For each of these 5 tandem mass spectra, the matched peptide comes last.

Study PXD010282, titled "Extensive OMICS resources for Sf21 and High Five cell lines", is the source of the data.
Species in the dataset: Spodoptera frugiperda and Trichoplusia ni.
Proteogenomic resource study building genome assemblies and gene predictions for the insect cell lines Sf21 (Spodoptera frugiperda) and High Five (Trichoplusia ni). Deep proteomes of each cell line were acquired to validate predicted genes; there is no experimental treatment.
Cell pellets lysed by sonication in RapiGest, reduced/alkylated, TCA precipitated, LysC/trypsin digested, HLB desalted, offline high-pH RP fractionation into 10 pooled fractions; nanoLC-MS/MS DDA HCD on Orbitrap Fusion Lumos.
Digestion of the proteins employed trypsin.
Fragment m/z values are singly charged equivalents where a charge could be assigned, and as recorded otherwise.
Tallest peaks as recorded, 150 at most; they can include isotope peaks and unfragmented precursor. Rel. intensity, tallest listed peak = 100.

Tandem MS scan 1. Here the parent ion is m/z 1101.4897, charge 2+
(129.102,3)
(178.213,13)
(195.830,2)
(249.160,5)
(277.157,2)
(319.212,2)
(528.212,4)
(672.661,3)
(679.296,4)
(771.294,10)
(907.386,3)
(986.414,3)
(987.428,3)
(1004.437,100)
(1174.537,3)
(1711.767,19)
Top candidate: YIEESQMFGLPPMSDQDSK [90%]
Chemical formula: C95H144N22O34S2
Mass error: -0.4 ppm
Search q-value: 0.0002
Protein match: Zinc finger CCHC domain-containing protein 8 homolog (LOC113491755, A0A7E5V8V2)
Protein's organism: Trichoplusia ni
Stretches of unproven order: Y1-I2, E3-F8, G9-L10, P12-M13, S14-K19
Peak identities: 679.296 y6, 907.386 y8, 1004.437 y9, 1174.537 y11, 277.157 b2, 129.102 y1-H2O, 986.414 y9-H2O, 987.428 y9-NH3, 249.160 a2, 528.212 PPMSD internal

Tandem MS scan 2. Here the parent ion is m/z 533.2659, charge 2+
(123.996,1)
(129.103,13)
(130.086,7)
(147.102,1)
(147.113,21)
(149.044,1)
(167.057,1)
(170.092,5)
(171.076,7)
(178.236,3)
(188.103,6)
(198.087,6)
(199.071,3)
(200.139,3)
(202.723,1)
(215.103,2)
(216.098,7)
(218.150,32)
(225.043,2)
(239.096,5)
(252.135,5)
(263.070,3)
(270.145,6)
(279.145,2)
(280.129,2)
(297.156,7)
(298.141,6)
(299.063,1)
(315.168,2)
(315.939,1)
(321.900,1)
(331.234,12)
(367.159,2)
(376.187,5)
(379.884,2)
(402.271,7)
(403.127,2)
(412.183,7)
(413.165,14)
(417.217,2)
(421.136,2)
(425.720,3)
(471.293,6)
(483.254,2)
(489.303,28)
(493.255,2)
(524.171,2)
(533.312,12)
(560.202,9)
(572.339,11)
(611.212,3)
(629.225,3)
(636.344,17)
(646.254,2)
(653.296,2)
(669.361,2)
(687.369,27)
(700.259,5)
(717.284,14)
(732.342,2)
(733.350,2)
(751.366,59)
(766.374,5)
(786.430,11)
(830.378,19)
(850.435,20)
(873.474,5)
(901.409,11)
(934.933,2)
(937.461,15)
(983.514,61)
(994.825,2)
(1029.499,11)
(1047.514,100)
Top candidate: QSVDM(ox)SALAK [99%]
Chemical formula: C43H76N12O17S
Mass error: +0.0 ppm
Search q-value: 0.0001
Stretches of unproven order: none
Peak identities: 147.113 y1, 218.150 y2, 331.234 y3, 402.271 y4, 489.303 y5, 636.344 y6, 751.366 y7, 376.187 y7^2, 850.435 y8, 425.720 y8^2, 937.461 y9, 216.098 b2, 315.168 b3, 129.103 y1-H2O, 130.086 y1-NH3, 200.139 y2-H2O, 471.293 y5-H2O, 572.339 y6-CH4SO, 687.369 y7-CH4SO, 733.350 y7-H2O, 873.474 y9-CH4SO, 198.087 b2-H2O, 199.071 b2-NH3, 297.156 b3-H2O, 298.141 b3-NH3, 412.183 b4-H2O, 413.165 b4-NH3, 560.202 b5-NH3, 646.254 b6-H2O, 717.284 b7-H2O, 830.378 b8-H2O, 901.409 b9-H2O, 188.103 a2, 215.103 VD internal, 263.070 DM(ox) internal, 421.136 DM(ox)SA internal

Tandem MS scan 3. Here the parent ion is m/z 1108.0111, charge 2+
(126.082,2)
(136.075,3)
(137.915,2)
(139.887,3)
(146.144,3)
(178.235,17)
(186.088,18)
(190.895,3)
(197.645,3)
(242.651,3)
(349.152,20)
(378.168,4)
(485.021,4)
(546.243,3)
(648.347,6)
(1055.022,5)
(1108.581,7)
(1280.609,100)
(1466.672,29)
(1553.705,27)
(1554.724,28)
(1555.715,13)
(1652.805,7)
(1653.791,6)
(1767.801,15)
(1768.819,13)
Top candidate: ANYVDVSGEPQFMETMQLR [90%]
Chemical formula: C95H147N25O32S2
Mass error: -0.4 ppm
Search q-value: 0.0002
Protein match: Saccharopine dehydrogenase-like oxidoreductase (LOC113496382, A0A7E5VSQ4)
Protein's organism: Trichoplusia ni
Stretches of unproven order: A1-N2, D5-V6, G8-E9, P10-E14, T15-R19
Peak identities: 648.347 y5, 1280.609 y10, 1466.672 y12, 1553.705 y13, 1767.801 y15, 186.088 b2, 349.152 b3, 378.168 YVD internal, 136.075 imm Y, 1768.819 y15 isotope

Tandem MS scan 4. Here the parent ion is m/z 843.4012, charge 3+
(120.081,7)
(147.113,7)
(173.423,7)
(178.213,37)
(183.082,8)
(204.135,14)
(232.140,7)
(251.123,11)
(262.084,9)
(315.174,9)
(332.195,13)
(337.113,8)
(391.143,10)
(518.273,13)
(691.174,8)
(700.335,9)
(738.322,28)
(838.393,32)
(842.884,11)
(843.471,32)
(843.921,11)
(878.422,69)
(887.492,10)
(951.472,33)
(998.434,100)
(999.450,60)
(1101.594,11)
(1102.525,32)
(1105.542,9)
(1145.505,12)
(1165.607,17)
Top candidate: TTLFNM(ox)GTAVENQQVSC(cam)LWQGK [90%]
Chemical formula: C108H170N30O36S2
Mass error: -0.7 ppm
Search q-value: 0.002
Protein match: Actin-interacting protein 1 (LOC113501771, A0A7E5WEF2)
Protein's organism: Trichoplusia ni
Stretches of unproven order: T1-Q13, Q14-V15, S16-L18
Peak identities: 147.113 y1, 204.135 y2, 332.195 y3, 518.273 y4, 878.422 y7, 1105.542 y9, 251.123 y4-NH3^2, 120.081 imm F

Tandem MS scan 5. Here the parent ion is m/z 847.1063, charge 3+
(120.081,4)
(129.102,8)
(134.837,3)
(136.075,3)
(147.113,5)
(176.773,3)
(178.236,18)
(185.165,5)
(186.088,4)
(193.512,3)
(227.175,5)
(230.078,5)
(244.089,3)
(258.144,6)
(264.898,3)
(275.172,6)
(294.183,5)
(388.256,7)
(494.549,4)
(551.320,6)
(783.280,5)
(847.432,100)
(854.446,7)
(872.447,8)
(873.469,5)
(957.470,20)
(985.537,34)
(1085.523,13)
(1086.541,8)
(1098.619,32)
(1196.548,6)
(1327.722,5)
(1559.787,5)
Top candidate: KYDGPPLTLLIDQGAGDSFYIQK [90%]
Chemical formula: C117H179N27O36
Mass error: -1.4 ppm
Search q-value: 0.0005
Protein match: S-formylglutathione hydrolase (LOC113492641, A0A7E5VCK3)
Protein's organism: Trichoplusia ni
Stretches of unproven order: K1-T8, I11-Q13, G14-A15, G16-F19
Peak identities: 147.113 y1, 275.172 y2, 388.256 y3, 551.320 y4, 957.470 y8, 1085.523 y10, 872.447 b8, 985.537 b9, 1098.619 b10, 129.102 y1-H2O, 258.144 y2-NH3, 1196.548 y11-NH3, 854.446 b8-H2O, 186.088 QG internal, 227.175 LL internal, 120.081 imm F, 136.075 imm Y